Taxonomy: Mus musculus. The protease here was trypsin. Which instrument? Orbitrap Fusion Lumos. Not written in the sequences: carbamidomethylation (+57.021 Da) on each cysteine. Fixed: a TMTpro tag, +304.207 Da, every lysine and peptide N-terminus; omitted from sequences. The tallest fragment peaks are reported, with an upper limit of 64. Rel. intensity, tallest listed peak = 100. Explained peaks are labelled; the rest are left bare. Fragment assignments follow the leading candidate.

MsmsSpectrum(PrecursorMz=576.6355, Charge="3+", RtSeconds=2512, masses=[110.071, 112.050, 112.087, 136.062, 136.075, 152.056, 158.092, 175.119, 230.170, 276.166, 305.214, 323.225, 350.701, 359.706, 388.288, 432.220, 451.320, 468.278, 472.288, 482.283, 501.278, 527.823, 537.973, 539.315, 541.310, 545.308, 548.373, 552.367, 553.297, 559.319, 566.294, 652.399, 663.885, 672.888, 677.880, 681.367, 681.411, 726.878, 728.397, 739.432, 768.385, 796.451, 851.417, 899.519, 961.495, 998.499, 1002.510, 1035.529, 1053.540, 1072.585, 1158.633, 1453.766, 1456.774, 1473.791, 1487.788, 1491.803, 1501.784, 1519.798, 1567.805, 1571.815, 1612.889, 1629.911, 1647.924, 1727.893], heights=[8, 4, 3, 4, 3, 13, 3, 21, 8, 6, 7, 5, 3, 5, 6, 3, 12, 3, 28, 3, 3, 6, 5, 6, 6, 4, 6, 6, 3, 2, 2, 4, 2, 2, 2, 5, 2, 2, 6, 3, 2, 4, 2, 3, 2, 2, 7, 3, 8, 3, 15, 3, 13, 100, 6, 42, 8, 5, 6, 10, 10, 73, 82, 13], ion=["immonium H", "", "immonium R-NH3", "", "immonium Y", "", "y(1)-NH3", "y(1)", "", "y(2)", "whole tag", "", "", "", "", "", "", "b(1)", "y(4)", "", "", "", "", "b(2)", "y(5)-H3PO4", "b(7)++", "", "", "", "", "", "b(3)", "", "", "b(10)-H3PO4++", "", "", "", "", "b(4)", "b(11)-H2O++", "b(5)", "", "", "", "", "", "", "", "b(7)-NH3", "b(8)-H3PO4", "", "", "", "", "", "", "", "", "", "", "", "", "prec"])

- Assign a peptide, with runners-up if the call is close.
  YALSGHRS[Phospho]PVTR
Conf.: 0.99

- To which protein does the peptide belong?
  Platelet-activating factor acetylhydrolase IB subunit beta (Pafah1b1, P63005), residues 102 to 113.